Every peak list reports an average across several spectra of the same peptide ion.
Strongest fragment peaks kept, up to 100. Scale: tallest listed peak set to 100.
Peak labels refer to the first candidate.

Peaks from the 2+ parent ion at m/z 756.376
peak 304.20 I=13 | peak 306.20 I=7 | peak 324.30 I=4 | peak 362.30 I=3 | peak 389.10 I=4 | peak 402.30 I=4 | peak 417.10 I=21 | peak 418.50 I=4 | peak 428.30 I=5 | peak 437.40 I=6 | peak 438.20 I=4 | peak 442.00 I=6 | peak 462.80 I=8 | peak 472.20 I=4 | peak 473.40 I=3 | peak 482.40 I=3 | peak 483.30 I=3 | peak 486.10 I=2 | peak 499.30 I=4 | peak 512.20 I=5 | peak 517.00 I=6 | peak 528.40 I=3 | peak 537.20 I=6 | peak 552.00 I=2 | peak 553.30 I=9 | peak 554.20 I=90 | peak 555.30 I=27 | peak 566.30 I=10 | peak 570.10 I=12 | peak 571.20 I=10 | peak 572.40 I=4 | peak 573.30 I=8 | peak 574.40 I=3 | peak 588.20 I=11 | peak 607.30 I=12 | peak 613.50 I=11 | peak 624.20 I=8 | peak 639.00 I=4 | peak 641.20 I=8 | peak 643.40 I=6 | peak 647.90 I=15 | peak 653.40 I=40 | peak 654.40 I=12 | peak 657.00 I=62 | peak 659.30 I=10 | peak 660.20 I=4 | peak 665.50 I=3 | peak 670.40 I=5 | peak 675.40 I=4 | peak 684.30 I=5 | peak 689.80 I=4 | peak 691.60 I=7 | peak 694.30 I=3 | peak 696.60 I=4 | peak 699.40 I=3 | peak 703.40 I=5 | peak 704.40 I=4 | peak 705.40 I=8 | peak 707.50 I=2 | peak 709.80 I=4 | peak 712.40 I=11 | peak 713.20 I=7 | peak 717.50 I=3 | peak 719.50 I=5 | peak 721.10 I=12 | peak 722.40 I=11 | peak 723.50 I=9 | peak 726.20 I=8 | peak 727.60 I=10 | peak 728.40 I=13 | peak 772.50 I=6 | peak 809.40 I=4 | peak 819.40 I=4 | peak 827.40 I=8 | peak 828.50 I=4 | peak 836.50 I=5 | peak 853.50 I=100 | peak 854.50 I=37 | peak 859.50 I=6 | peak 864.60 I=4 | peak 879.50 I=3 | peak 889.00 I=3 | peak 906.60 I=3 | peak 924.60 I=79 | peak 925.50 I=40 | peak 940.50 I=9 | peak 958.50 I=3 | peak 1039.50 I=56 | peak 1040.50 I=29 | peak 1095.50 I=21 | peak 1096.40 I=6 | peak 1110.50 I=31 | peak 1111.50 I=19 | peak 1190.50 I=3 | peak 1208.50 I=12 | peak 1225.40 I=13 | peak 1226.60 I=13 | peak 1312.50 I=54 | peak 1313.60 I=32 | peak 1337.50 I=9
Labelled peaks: 304.20 -> y2, 417.10 -> y3, 554.20 -> y4, 653.40 -> y5, 853.50 -> y7, 924.60 -> y8, 1039.50 -> y9, 1110.50 -> y10, 1225.40 -> y11, 613.50 -> y11++, 1312.50 -> y12, 657.00 -> y12++, 721.10 -> y13++, 588.20 -> b6, 659.30 -> b7, 859.50 -> b9, 958.50 -> b10, 1095.50 -> b11, 1208.50 -> b12, 1337.50 -> b13, 537.20 -> y4-NH3, 722.40 -> y6-H2O, 647.90 -> y12-H2O++, 570.10 -> b6-H2O, 641.20 -> b7-H2O, 940.50 -> b10-H2O, 1190.50 -> b12-H2O, 555.30 -> y4 M+1, 654.40 -> y5 M+1, 660.20 -> b7 M+1, 854.50 -> y7 M+1, 925.50 -> y8 M+1, 1040.50 -> y9 M+1, 1096.40 -> b11 M+1, 1111.50 -> y10 M+1, 1226.60 -> y11 M+1, 1313.60 -> y12 M+1
Best match: AQSDADALSVHLER (firm, 99%)
Formula: C62H102N20O24
Taxon: Escherichia coli
Residues whose order the peaks leave open: L8-S9

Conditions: In terms of species, the sample is from Escherichia coli. Which fragmentation method? CID. The fragment scans are low resolution (about ±0.5 m/z).